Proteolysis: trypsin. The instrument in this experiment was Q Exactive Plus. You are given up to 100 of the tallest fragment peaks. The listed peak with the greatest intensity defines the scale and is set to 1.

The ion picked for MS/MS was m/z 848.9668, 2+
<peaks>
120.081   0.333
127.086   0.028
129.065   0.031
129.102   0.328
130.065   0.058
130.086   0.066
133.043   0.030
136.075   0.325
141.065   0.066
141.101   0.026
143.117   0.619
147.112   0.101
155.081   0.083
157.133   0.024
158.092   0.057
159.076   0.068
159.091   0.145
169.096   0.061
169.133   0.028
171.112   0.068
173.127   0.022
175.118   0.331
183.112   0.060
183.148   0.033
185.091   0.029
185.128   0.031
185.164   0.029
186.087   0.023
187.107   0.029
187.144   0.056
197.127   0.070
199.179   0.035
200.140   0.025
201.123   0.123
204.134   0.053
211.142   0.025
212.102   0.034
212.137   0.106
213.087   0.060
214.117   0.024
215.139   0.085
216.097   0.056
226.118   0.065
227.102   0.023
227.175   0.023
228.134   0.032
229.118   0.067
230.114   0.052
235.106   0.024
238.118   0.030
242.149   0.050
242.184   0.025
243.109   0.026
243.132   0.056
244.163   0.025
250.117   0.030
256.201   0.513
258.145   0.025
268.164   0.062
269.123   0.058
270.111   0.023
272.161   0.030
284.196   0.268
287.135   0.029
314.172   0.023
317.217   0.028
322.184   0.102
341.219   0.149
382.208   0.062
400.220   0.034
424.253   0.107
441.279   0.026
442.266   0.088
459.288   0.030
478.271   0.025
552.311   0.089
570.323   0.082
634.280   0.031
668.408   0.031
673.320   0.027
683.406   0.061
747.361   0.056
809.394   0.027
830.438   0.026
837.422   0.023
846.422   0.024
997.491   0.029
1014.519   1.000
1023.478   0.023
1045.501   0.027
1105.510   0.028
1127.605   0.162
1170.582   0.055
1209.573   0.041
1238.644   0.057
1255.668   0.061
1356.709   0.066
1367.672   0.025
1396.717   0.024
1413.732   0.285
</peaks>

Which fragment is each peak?
175.118 -> y1; 634.280 -> y5; 747.361 -> y6; 846.422 -> y7; 1014.519 -> y9; 1127.605 -> y10; 1255.668 -> y11; 1356.709 -> y12; 1413.732 -> y13; 171.112 -> b1; 284.196 -> b2; 341.219 -> b3; 442.266 -> b4; 570.323 -> b5; 683.406 -> b6; 158.092 -> y1-NH3; 997.491 -> y9-NH3; 1238.644 -> y11-NH3; 424.253 -> b4-H2O; 552.311 -> b5-H2O; 143.117 -> a1; 256.201 -> a2; 141.065 -> internal-GT-H2O; 141.101 -> internal-PA-CO; 159.076 -> internal-GT; 169.096 -> internal-PA; 183.148 -> internal-IP-CO; 200.140 -> internal-IN-CO; 211.142 -> internal-IP; 212.102 -> internal-TQ-H2O; 216.097 -> internal-NT; 228.134 -> internal-IN; 230.114 -> internal-TQ; 242.149 -> internal-QI; 268.164 -> internal-PAV; 269.123 -> internal-GTQ-H2O; 272.161 -> internal-LGT; 287.135 -> internal-GTQ; 400.220 -> internal-LGTQ

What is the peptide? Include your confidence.
(+57.02)-ILGTQIPAVINTEDR - 90%

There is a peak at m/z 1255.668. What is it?
m/z 1255.668 = y11; the last 11 residues (QIPAVINTEDR), charge 1+.

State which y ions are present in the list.
y1, y5, y6, y7, y9, y10, y11, y12 and y13.

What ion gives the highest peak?
m/z 1014.519, ion y9, the last 9 residues (PAVINTEDR), charge 1+.